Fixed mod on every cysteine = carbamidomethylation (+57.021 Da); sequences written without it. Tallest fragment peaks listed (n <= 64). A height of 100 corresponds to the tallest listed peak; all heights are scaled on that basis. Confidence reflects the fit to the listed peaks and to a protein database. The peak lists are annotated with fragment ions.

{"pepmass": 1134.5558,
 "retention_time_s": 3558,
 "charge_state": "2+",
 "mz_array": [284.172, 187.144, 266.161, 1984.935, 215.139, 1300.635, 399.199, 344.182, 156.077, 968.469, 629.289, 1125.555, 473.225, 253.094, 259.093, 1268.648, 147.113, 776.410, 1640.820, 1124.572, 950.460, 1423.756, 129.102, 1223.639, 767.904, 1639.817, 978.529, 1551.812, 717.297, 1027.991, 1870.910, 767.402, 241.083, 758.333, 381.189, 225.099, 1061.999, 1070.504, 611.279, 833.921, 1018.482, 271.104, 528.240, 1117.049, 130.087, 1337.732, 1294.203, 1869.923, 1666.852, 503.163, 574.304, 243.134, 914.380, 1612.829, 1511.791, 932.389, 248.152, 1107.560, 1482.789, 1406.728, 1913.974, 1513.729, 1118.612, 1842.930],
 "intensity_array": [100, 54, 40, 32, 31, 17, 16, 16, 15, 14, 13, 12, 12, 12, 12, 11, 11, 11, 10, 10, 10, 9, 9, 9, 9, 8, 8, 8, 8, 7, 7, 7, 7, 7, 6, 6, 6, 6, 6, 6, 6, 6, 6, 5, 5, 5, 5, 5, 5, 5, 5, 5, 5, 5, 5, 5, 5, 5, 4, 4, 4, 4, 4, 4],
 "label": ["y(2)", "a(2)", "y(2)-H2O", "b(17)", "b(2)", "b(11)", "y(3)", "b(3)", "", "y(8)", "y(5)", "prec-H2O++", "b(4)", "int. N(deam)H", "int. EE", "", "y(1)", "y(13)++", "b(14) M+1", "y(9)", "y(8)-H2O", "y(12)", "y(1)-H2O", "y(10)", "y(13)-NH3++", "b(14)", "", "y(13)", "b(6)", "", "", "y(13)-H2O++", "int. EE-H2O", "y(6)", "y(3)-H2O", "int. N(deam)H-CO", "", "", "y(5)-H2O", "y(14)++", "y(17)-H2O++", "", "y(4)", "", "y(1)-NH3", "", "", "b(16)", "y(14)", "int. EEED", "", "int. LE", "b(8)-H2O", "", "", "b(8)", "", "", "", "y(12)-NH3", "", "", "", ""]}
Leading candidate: TLEEEDQSIVRPLETEN(deam)HK
Confidence: 99%
Monoisotopic mass: 2267.0917 Da
Precursor error: +2.3 ppm
From protein: Nestin (NES, P48681)
Organism: Homo sapiens
Measured neutral mass: 2267.097 Da

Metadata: organism=Homo sapiens. Conditions of this sample: clinical group: histologically normal; time: fetal; material: brain; extract: basic reversed-phase peptide fractionation; method: basic reversed-phase fractionation, LTQ Orbitrap Elite; fraction: 04. The peptides come from proteins digested with trypsin. Fragmentation by HCD.